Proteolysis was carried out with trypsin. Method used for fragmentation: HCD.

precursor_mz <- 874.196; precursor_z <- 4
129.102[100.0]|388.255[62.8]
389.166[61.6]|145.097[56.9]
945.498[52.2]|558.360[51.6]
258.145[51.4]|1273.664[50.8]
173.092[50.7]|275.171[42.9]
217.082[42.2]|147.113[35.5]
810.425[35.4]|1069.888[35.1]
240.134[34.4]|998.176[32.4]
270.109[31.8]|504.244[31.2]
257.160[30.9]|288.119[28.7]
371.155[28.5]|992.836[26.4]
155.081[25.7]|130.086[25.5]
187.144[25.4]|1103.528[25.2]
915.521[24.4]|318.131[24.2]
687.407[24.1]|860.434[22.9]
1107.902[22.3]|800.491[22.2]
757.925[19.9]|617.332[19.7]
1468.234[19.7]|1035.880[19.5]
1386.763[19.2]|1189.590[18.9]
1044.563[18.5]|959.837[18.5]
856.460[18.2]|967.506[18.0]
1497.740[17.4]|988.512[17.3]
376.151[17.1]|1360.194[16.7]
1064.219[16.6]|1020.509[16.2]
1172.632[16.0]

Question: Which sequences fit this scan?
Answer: ATDTLDSTGRVTEEKPYDKITQEDIEGILQK
Confidence: 99%

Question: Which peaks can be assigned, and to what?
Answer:
147.113	y1+
275.171	y2+
388.255	y3+
558.360	y5+
687.407	y6+
800.491	y7+
915.521	y8+
1044.563	y9+
1172.632	y10+
1273.664	y11+
1386.763	y12+
757.925	y13++
945.498	y16++
959.837	y25+++
998.176	y26+++
1035.880	y27+++
1107.902	y29+++
173.092	b2+
288.119	b3+
389.166	b4+
860.434	b23+++
129.102	y1-H2O+
130.086	y1-NH3+
257.160	y2-H2O+
258.145	y2-NH3+
155.081	b2-H2O+
270.109	b3-H2O+
371.155	b4-H2O+
145.097	a2+
217.082	TD internal
318.131	TDT internal
376.151	PYD internal
504.244	KPYD internal
617.332	PYDKI internal

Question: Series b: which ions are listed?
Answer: b2, b3, b4 and b23.